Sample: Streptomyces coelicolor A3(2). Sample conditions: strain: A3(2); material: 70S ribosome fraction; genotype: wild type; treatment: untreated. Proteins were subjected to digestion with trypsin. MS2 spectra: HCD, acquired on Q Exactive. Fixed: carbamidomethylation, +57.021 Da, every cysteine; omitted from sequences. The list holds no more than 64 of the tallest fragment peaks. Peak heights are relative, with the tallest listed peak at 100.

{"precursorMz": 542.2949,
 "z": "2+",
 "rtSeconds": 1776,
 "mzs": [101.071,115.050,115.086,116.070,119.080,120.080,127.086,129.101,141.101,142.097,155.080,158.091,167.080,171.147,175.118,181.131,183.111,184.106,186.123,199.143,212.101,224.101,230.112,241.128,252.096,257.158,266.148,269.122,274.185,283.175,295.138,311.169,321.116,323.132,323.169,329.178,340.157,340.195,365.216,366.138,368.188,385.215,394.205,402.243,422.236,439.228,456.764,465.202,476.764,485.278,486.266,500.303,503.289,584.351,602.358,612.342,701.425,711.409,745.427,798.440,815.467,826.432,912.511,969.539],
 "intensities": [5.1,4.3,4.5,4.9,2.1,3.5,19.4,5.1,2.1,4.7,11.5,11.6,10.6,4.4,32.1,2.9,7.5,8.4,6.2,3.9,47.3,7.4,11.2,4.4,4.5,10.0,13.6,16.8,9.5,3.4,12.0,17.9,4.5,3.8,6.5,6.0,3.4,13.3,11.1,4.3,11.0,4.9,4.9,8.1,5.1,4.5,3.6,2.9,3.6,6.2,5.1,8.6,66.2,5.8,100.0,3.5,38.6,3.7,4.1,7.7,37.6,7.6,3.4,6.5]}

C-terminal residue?
R, that is, arginine.

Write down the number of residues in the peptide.
10 residues.

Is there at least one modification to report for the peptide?
The answer is yes: carbamylation on the N-terminus.

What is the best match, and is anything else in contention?
(+43.01)-AGPNVVTQVR, fairly high

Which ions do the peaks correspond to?
imm. Q 101.071 | b1 115.050 | int GP-CO 127.086 | int GP 155.080 | y1-NH3 158.091 | int VV-CO 171.147 | y1 175.118 | int PN-CO 184.106 | int VV 199.143 | int PN 212.101 | int TQ 230.112 | a3 241.128 | y2-NH3 257.158 | b3 269.122 | y2 274.185 | int PNV 311.169 | int VTQ 329.178 | b4-NH3 366.138 | int GPNV 368.188 | y3-NH3 385.215 | y3 402.243 | y8²⁺ 456.764 | b5-NH3 465.202 | y9-NH3²⁺ 476.764 | y9²⁺ 485.278 | y4-NH3 486.266 | y4 503.289 | y5-H2O 584.351 | y5 602.358 | y6 701.425 | y7-NH3 798.440 | y7 815.467 | y8 912.511 | y9 969.539

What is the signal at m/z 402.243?
That's y3 at m/z 402.243, in other words the last 3 residues (QVR), charge 1+.

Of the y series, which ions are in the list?
y1, y2, y3, y4, y5, y6, y7, y8 and y9.

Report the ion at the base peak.
Identity of m/z 602.358: y5 - the last 5 residues (VTQVR), charge 1+.